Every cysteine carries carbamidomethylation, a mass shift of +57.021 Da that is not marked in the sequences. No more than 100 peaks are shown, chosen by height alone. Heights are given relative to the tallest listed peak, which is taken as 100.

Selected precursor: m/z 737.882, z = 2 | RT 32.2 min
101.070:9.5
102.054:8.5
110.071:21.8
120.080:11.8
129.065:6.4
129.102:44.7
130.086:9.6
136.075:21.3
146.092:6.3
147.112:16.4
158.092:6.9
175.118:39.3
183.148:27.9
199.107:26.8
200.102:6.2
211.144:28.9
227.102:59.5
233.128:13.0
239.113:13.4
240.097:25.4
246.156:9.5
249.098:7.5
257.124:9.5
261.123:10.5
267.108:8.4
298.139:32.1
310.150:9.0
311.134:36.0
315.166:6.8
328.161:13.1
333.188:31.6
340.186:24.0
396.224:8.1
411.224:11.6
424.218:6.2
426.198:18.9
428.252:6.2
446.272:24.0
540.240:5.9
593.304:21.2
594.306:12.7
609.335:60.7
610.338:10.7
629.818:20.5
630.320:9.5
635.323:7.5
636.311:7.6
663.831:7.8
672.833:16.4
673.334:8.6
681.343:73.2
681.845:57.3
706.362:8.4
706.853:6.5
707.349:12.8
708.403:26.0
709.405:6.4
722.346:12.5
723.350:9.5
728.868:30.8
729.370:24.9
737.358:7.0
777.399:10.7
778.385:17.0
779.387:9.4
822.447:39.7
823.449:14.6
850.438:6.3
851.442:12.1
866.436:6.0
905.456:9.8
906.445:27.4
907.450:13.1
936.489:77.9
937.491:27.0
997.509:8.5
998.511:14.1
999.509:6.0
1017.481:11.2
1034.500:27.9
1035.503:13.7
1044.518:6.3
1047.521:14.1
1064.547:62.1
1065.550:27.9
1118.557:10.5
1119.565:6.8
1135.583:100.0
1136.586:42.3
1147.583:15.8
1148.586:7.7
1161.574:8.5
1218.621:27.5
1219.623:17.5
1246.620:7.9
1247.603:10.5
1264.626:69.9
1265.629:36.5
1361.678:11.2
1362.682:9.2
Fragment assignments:
- 101.070: immonium Q
- 102.054: immonium E
- 136.075: immonium Y
- 158.092: y1-NH3+
- 175.118: y1+
- 183.148: a2+
- 199.107: internal PE-CO
- 200.102: internal AQ
- 211.144: b2+
- 227.102: internal PE
- 246.156: y2+
- 298.139: internal PEA
- 328.161: internal NNV
- 333.188: y3+
- 340.186: b3+
- 411.224: b4+
- 426.198: internal PEAQ
- 446.272: y4+
- 540.240: internal PEAQN
- 609.335: y5+
- 610.338: y5+ 13C
- 672.833: y12-NH3++
- 673.334: y12-NH3++ 13C
- 681.343: y12++
- 681.845: y12++ 13C
- 708.403: y6+
- 709.405: y6+ 13C
- 822.447: y7+
- 823.449: y7+ 13C
- 866.436: b8+
- 936.489: y8+
- 937.491: y8+ 13C
- 1047.521: y9-NH3+
- 1064.547: y9+
- 1065.550: y9+ 13C
- 1118.557: y10-NH3+
- 1119.565: y10-NH3+ 13C
- 1135.583: y10+
- 1136.586: y10+ 13C
- 1246.620: y11-H2O+
- 1247.603: y11-NH3+
- 1264.626: y11+
- 1265.629: y11+ 13C
- 1361.678: y12+
- 1362.682: y12+ 13C
Best match: LPEAQNNVYLSAR (confidence 90%)
Molecular formula: C64H103N19O21 | Matched intensity: 62% | Cleavages seen: 12 of 12 | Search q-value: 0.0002 | Taxon: Prevotella intermedia | Measured neutral mass: 1473.749 Da | Specificity: one end was not made by the enzyme | Order not fixed by the main ion series: none

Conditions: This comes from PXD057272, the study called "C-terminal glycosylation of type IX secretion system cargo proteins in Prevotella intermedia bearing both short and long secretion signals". The sample material stems from Prevotella intermedia ATCC 25611 = DSM 20706. The study characterises C-terminal glycosylation and signal cleavage of type IX secretion system cargo proteins in Prevotella intermedia, which carry short or long C-terminal signal domains. Membrane and outer membrane vesicle fractions were partially deglycosylated, separated by SDS-PAGE into gel segments and analysed by LC-MS/MS; culture fluid proteins below 10 kDa were analysed to locate cleavage sites. The sample: strain: ATCC 25611; medium: brain-heart infusion and tryptic soy broth with hemin, vitamin K and cysteine; time: 24 h growth. Protein cleavage by trypsin. Analysis was carried out on Orbitrap Fusion Lumos.